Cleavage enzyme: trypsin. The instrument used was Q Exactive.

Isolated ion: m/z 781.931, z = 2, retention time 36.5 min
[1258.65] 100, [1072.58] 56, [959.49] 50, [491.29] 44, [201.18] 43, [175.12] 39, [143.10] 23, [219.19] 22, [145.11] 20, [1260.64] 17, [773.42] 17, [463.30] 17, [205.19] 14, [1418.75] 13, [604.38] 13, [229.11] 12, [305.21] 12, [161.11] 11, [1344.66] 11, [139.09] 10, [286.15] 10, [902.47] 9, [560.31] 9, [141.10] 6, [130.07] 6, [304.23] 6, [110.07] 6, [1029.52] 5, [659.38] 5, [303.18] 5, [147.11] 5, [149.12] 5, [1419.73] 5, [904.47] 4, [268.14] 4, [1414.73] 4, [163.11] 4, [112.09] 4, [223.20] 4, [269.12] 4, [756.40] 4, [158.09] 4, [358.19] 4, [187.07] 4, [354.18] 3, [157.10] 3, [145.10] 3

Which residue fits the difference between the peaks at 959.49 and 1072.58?
Between the peaks lies a gap of 113.09, matching leucine or isoleucine (L/I), for which the residue mass is 113.08.

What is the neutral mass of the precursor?
Result 1561.847 Da; calc: (m/z − 1.00728) × 2.

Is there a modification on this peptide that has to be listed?
Yes: an iTRAQ 8-plex tag on the N-terminus.

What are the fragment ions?
y1 175.12
y2 303.18
y5 560.31
y6 659.38
y7 773.42
y8 902.47
y9 959.49
y10 1072.58
b1 491.29
b2 604.38
b5 904.47
y1-NH3 158.09
y2-NH3 286.15
y7-NH3 756.40
a1 463.30
internal GE 187.07
R-NH3 immonium 112.09
tag ion 305.21

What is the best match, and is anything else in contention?
[iTRAQ8plex]-WIGENVSGLQR
Confidence: 99%
Other contenders: none close